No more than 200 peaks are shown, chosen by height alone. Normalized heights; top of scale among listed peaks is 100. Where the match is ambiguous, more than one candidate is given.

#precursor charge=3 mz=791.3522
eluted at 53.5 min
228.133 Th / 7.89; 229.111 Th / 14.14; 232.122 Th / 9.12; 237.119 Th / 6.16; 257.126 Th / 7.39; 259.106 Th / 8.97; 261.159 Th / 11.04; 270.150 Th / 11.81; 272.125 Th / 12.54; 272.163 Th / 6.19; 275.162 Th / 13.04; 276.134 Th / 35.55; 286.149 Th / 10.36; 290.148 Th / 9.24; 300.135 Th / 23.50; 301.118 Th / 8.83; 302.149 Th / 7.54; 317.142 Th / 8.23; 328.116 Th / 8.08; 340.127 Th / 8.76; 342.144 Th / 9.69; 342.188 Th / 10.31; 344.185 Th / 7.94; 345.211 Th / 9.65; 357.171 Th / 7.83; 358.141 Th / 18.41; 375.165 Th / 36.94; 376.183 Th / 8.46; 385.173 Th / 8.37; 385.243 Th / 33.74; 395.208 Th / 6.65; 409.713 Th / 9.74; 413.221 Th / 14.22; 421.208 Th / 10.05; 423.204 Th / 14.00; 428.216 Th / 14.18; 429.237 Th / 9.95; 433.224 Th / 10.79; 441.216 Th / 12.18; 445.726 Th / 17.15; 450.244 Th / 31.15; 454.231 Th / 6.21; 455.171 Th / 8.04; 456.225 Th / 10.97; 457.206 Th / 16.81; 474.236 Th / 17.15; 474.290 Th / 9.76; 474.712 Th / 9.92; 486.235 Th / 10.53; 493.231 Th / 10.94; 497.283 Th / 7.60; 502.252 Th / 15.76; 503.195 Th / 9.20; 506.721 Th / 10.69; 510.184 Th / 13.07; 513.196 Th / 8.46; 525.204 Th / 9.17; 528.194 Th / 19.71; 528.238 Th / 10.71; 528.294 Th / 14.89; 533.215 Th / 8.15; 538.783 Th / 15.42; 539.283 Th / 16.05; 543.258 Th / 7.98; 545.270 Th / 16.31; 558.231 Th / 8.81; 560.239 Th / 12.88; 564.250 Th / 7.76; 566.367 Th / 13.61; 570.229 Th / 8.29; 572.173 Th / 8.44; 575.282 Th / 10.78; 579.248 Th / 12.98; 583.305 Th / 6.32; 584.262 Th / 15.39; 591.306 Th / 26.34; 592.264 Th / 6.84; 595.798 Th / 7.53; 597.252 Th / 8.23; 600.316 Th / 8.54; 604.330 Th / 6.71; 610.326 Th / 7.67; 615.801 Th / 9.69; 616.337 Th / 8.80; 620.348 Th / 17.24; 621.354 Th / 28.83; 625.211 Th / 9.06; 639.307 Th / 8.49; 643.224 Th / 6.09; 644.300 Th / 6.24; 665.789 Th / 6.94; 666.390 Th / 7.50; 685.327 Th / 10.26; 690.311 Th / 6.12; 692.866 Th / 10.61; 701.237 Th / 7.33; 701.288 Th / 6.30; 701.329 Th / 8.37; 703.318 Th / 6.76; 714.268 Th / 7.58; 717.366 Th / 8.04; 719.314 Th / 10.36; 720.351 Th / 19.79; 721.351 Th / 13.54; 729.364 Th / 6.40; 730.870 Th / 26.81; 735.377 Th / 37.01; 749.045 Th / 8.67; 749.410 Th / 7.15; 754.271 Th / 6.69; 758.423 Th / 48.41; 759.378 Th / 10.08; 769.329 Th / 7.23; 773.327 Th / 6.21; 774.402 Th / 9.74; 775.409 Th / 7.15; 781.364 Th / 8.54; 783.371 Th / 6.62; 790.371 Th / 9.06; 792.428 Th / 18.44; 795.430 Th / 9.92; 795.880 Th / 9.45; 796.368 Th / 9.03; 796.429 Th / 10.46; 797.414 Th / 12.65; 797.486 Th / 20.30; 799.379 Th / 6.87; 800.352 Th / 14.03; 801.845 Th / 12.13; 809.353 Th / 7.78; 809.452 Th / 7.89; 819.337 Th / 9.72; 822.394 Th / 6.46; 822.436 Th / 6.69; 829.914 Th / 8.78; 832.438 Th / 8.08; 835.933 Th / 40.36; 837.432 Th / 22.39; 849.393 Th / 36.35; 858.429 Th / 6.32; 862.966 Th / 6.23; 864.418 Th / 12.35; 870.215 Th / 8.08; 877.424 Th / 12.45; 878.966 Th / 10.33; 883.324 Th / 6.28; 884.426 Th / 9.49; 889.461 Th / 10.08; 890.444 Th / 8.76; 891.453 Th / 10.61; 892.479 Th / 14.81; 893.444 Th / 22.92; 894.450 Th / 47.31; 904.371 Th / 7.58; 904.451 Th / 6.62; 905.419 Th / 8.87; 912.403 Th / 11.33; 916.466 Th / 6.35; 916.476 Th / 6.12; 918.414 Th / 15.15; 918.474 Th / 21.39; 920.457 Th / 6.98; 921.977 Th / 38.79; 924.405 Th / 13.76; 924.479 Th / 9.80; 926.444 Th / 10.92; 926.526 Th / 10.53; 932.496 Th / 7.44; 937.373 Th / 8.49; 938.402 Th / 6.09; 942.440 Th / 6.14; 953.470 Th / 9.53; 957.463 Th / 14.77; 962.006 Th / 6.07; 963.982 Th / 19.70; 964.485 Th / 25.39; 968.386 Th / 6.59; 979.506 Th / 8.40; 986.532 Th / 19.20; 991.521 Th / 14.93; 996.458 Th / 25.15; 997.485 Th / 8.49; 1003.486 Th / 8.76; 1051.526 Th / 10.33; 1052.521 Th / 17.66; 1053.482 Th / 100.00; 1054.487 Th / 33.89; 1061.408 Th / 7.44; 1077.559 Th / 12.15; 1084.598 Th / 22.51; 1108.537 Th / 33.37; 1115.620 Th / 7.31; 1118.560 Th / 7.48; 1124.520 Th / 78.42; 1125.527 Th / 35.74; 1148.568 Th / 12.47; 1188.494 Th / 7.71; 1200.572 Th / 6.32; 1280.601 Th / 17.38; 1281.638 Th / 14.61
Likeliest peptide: GAFFQADPDDEAGSAGTDGIFQR
Confidence: highly likely
Formula: C102H146N28O38
Explained intensity: 12%
Fragment matches:
* 276.134 = b3
* 286.149 = y2-NH3
* 395.208 = a4
* 409.713 = y7-H2O++
* 423.204 = b4
* 433.224 = y3-NH3
* 450.244 = y3
* 474.236 = y9-NH3++
* 620.348 = y5
* 703.318 = y14-H2O++
* 717.366 = y6-H2O
* 719.314 = b7-H2O
* 735.377 = y6
* 809.353 = y16-H2O++
* 893.444 = y8
* 964.485 = y9
* 1051.526 = y10
* 1108.537 = y11

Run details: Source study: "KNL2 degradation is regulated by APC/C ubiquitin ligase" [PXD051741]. Sampled organism(s): Arabidopsis thaliana. Experimental condition: extract: IgG bead affinity purification, in-gel tryptic digest. The protease used was trypsin. Instrument = maXis.